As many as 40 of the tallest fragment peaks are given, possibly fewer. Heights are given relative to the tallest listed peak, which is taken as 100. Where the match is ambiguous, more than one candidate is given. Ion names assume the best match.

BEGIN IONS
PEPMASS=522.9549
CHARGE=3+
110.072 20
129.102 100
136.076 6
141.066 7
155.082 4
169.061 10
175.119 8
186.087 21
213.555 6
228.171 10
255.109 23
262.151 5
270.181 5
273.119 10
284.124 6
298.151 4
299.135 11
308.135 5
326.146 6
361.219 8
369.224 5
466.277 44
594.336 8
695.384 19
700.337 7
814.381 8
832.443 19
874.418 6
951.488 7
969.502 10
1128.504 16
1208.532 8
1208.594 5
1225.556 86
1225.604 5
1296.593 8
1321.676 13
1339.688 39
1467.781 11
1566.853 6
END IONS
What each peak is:
  175.119 y1+
  369.224 y3+
  466.277 y4+
  594.336 y5+
  695.384 y6+
  832.443 y7+
  969.502 y8+
  1339.688 y11+
  1467.781 y12+
  228.171 b2+
  951.488 y8-H2O+
  1208.594 y10-H2O+
  1321.676 y11-H2O+
  1566.853 p+
  110.072 immonium H
Likeliest peptide: VKLEQHHTQPPPR
Confidence: very strong
Also possible: nothing close
Modifications: none
Calculated mass: 1565.8427 Da
Mass error: +0.1 ppm
Observed mass: 1565.843 Da
Order not shown by the fragments: L3-Q5

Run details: Sample species: Nicotiana benthamiana. Sample details: material: leaf; extract: streptavidin-enriched biotinylated proteins; treatment: biotin labelling; method: Q Exactive HF, top7; pooled peak list. The proteins were cleaved with trypsin. Fragments with a clear isotope pattern were recalculated as singly charged ions.